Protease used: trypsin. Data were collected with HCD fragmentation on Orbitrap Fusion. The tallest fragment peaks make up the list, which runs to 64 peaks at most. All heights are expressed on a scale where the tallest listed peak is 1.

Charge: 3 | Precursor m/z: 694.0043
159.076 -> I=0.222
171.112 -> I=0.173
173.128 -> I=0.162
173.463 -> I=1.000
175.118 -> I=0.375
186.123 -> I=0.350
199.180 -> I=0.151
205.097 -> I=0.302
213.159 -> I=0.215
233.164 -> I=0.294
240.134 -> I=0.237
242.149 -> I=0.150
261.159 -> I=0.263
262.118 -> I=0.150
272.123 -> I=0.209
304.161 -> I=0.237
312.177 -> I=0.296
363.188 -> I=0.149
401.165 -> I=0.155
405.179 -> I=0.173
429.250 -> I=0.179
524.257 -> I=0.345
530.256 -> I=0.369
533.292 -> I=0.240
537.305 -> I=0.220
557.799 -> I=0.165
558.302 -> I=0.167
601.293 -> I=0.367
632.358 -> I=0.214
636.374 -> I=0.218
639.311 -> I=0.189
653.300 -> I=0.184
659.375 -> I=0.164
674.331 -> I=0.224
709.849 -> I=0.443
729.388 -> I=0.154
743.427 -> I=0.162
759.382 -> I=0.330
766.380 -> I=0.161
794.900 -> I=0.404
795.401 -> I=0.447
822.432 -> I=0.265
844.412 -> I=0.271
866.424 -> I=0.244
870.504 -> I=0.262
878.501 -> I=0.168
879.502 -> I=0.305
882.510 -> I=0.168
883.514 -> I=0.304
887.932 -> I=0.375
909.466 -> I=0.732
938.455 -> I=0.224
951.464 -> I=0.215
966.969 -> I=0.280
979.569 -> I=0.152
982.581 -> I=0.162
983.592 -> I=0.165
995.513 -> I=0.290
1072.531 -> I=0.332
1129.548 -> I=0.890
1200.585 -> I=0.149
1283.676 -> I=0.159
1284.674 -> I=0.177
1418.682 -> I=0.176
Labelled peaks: none made
Peptide candidates: none found
Neutral mass: 2078.991 Da